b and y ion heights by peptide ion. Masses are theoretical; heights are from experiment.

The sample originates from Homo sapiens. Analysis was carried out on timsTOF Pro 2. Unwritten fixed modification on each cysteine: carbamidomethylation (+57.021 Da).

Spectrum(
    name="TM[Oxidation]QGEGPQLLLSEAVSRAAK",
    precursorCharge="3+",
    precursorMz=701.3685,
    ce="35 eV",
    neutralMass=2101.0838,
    mass_to_charge=[249.090, 434.170, 563.213, 702.426, 770.446, 831.468, 863.478, 918.500, 927.508, 958.430, 1001.025, 1031.584, 1071.514, 1257.753, 1385.811],
    rel=[999, 169, 807, 369, 738, 277, 769, 438, 953, 415, 231, 692, 500, 277, 531],
    label=["b2", "b4", "b5", "y7", "y15++", "y8", "y17++", "y9", "y18++", "b9", "y19++", "y10", "b10", "y12", "y13"]
)

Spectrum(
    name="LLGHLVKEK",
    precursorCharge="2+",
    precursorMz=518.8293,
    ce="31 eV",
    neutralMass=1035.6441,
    mass_to_charge=[404.250, 421.256, 503.319, 534.340, 616.403, 633.408, 753.462, 761.503, 810.483, 890.546, 923.567],
    rel=[387, 999, 859, 155, 821, 426, 279, 391, 608, 232, 318],
    label=["y3", "b4", "y4", "b5", "y5", "b6", "y6", "b7", "y7", "b8", "y8"]
)

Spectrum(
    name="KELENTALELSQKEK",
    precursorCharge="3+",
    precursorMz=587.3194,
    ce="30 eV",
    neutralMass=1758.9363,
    mass_to_charge=[258.145, 358.185, 371.229, 393.703, 404.250, 431.237, 450.245, 487.779, 500.271, 523.298, 532.309, 571.309, 573.822, 614.314, 619.341, 695.365, 715.362, 732.425, 751.907, 786.399, 807.423, 816.428, 861.468, 899.483, 974.552, 1028.526, 1045.589, 1260.679, 1356.701, 1631.849],
    rel=[640, 754, 646, 963, 455, 885, 903, 658, 658, 233, 497, 54, 401, 126, 550, 999, 497, 724, 455, 395, 748, 568, 796, 508, 485, 682, 467, 263, 150, 54],
    label=["b2", "b6++", "b3", "b7++", "y3", "y7++", "b8++", "y8++", "b4", "y9++", "y4", "b10++", "y10++", "b5", "y5", "y12++", "b6", "y6", "y13++", "b7", "b14++", "y14++", "y7", "b8", "y8", "b9", "y9", "y11", "b12", "y14"]
)

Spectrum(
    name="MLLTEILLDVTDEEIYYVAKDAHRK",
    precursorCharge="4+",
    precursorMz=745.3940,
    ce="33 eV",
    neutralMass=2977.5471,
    mass_to_charge=[588.306, 626.337, 701.390, 814.474, 868.934, 919.458, 1026.505, 1139.589],
    rel=[999, 468, 245, 182, 390, 354, 354, 599],
    label=["b5", "y5", "b6", "b7", "y14++", "y15++", "y17++", "y19++"]
)

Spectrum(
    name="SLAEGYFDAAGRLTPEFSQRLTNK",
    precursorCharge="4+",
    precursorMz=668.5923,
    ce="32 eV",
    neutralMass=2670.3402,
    mass_to_charge=[201.123, 272.160, 401.203, 458.225, 475.287, 497.277, 610.325, 846.479, 859.471, 894.989, 952.503, 993.548, 1026.037, 1107.569, 1136.079, 1200.601, 1219.643],
    rel=[380, 551, 356, 375, 492, 409, 478, 214, 351, 473, 487, 517, 999, 380, 278, 44, 239],
    label=["b2", "b3", "b4", "b5", "y4", "y8++", "y10++", "y7", "y15++", "y16++", "y17++", "y8", "y18++", "y19++", "y20++", "y21++", "y10"]
)

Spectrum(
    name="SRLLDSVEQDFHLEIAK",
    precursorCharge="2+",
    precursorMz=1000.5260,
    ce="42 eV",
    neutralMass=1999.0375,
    mass_to_charge=[573.361, 585.336, 710.420, 857.488, 1100.573, 1143.564],
    rel=[841, 200, 704, 999, 105, 421],
    label=["y5", "b5", "y6", "y7", "y9", "b10"]
)

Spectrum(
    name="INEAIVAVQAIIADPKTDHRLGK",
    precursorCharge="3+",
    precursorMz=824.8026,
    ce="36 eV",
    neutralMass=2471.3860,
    mass_to_charge=[357.177, 428.214, 526.304, 541.298, 610.378, 619.336, 640.366, 675.878, 711.404, 732.420, 767.939, 810.472, 823.977, 826.453, 831.968, 881.502, 917.021, 954.548, 966.555, 1023.097, 1051.601, 1058.615, 1122.652, 1123.137, 1180.158],
    rel=[442, 715, 343, 999, 287, 792, 579, 315, 260, 445, 298, 270, 235, 943, 361, 568, 725, 242, 859, 330, 294, 214, 35, 350, 326],
    label=["b3", "b4", "y9++", "b5", "y5", "y11++", "b6", "y12++", "b7", "y13++", "y14++", "b8", "b16++", "y7", "y15++", "y16++", "y17++", "y8", "y18++", "y19++", "y9", "y20++", "b11", "y21++", "y22++"]
)

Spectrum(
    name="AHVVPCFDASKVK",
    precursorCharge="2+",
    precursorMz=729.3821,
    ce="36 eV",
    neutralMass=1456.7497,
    mass_to_charge=[209.103, 308.172, 374.276, 407.240, 461.308, 504.293, 532.345, 647.372, 664.324, 794.441, 926.419, 954.471, 997.456, 1051.524, 1084.488, 1150.593, 1212.583, 1249.661, 1311.651],
    rel=[123, 999, 250, 743, 155, 252, 174, 104, 148, 144, 148, 167, 195, 586, 61, 110, 106, 148, 212],
    label=["b2", "b3", "y3", "b4", "y4", "b5", "y5", "y6", "b6", "y7", "b8", "y8", "b9", "y9", "b10", "y10", "b11", "y11", "b12"]
)

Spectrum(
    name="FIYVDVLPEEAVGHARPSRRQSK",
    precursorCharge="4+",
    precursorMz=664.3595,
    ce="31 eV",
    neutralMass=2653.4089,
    mass_to_charge=[261.160, 424.223, 523.292, 638.318, 640.358, 689.892, 725.411, 737.387, 850.471, 858.490, 902.980, 959.522, 1009.056, 1066.570, 1116.104],
    rel=[354, 321, 306, 198, 282, 207, 271, 20, 198, 172, 999, 143, 176, 255, 172],
    label=["b2", "b3", "b4", "b5", "y11++", "y12++", "y13++", "b6", "b7", "y7", "y16++", "y17++", "y18++", "y19++", "y20++"]
)

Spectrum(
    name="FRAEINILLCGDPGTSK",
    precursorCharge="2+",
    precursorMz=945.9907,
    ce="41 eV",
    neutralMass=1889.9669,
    mass_to_charge=[234.145, 489.267, 504.257, 604.294, 617.341, 731.383, 821.346, 844.468, 934.430, 957.552, 1047.514, 1070.636, 1402.715, 1657.837],
    rel=[999, 830, 432, 584, 474, 584, 754, 728, 957, 237, 85, 390, 76, 356],
    label=["y2", "y5", "b4", "y6", "b5", "b6", "y8", "b7", "y9", "b8", "y10", "b9", "b12", "b15"]
)

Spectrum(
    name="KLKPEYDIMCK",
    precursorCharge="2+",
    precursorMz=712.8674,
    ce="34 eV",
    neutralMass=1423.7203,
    mass_to_charge=[307.143, 370.281, 438.184, 666.295, 1055.454, 1118.591, 1183.549, 1278.622],
    rel=[999, 762, 605, 727, 762, 710, 614, 403],
    label=["y2", "b3", "y3", "y5", "y8", "b9", "y9", "b10"]
)

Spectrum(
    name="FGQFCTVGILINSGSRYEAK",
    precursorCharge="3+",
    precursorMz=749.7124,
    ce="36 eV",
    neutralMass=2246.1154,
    mass_to_charge=[333.156, 480.224, 506.246, 510.256, 562.788, 619.330, 640.255, 675.872, 704.383, 741.302, 753.917, 804.441, 810.410, 869.441, 884.457, 897.392, 897.442, 957.991, 1010.476, 1011.485, 1015.494, 1022.020, 1050.531, 1051.012, 1123.560, 1124.569, 1237.654, 1407.759],
    rel=[257, 246, 278, 326, 225, 193, 265, 207, 999, 233, 265, 294, 307, 379, 710, 347, 151, 291, 111, 297, 262, 233, 286, 127, 257, 239, 122, 130],
    label=["b3", "b4", "y9++", "y4", "y10++", "y11++", "b5", "y12++", "y13++", "b6", "y14++", "y15++", "y7", "b16++", "y16++", "b8", "y8", "y17++", "b9", "y9", "b18++", "y18++", "y19++", "b19++", "b10", "y10", "y11", "y13"]
)

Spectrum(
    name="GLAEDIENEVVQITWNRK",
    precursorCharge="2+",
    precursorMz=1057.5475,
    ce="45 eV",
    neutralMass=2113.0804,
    mass_to_charge=[417.257, 603.336, 704.384, 728.346, 817.468, 945.526, 971.432, 1044.595, 1070.500, 1297.627, 1410.711, 1515.791],
    rel=[999, 546, 733, 666, 613, 260, 653, 406, 486, 413, 280, 353],
    label=["y3", "y4", "y5", "b7", "y6", "y7", "b9", "y8", "b10", "b12", "b13", "y12"]
)